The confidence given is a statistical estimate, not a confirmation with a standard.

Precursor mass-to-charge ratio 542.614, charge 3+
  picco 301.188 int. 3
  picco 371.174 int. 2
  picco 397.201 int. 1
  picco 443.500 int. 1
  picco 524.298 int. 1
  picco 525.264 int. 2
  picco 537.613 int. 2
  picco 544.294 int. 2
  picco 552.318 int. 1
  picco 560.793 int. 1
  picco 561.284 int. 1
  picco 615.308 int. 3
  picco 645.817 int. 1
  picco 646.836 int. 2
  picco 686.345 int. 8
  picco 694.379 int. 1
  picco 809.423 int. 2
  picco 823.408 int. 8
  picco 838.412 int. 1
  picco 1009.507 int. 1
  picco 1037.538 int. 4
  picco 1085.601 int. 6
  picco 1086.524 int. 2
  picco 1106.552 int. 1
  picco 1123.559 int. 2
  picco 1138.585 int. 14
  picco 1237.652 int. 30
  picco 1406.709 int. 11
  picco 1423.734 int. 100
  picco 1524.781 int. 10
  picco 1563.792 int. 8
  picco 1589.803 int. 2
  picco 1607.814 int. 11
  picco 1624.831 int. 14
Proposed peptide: TTWVTK[hydroxyisobutyryl]HAAENPGK
Estimated probability: 0.90
Chemical formula: C72H112N20O23 | Explained intensity: 75% | Protein: Heterogeneous nuclear ribonucleoprotein U (Hnrnpu, Q8VEK3) | Location: 487-500 | Taxon: Mus musculus | Residues whose order the peaks leave open: A9-N11, P12-K14
Annotation:
  1423.734 y12
  1237.652 y11
  1138.585 y10
  1406.709 y12-NH3
  1524.781 y13
  823.408 y8
  686.345 y7
  1037.538 y9
  301.188 y3
  615.308 y6
  371.174 b3-H2O
  561.284 y10-NH3++
  560.793 y10-H2O++
  552.318 internal-VTK[hydroxyisobutyryl]H

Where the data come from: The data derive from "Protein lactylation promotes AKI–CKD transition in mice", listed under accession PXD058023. The sample derives from Mus musculus. Experimental condition: material: kidney. Digestion enzyme: trypsin. The measurements were made on timsTOF Pro. These are deconvoluted peaks, so an ion of higher charge, the precursor included, can appear at its 1+ m/z.